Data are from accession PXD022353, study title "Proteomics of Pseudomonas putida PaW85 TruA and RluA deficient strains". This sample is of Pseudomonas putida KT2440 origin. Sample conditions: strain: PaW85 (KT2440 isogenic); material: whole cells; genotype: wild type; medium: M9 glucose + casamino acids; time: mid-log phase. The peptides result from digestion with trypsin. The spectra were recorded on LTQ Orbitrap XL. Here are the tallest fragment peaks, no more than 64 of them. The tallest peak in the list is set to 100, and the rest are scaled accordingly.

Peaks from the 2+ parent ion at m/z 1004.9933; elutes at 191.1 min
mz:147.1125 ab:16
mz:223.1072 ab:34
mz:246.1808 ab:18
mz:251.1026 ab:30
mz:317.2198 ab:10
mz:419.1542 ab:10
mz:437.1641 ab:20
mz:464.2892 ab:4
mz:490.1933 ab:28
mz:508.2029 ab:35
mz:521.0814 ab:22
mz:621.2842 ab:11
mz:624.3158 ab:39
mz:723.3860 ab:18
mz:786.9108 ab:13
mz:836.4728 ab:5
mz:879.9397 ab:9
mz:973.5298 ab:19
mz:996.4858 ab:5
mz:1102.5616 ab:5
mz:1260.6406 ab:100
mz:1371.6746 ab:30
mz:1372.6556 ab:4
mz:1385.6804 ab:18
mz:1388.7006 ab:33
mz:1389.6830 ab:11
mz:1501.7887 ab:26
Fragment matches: [(147.1125, "y1 +K"), (246.1808, "y2 +V"), (317.2198, "y3 +A"), (464.2892, "y4 +F"), (624.3158, "y5 +C[+57.0215]"), (723.3860, "y6 +V"), (836.4728, "y7 +L"), (973.5298, "y8 +H"), (1102.5616, "y9 +E"), (1260.6406, "y11 +GT"), (1388.7006, "y12 +Q"), (1501.7887, "y13 +L"), (786.9108, "y14^2 +A"), (879.9397, "y16^2 +AD"), (251.1026, "b2 +SY"), (437.1641, "b4 +AD"), (508.2029, "b5 +A"), (621.2842, "b6 +L"), (1385.6804, "b13"), (1371.6746, "y12-NH3"), (419.1542, "b4-H2O"), (490.1933, "b5-H2O"), (223.1072, "a2"), (996.4858, "p-NH3^2")]
Rank 1: SYADALQGTEHLVC[+57.0215]FAVK (99%)
Monoisotopic mass: 2007.9724 Da
Precursor error: -0.2 ppm
Share of listed intensity explained: 94%
Cleavages seen: 14 of 17
Species: Pseudomonas putida
Measured neutral mass: 2007.972 Da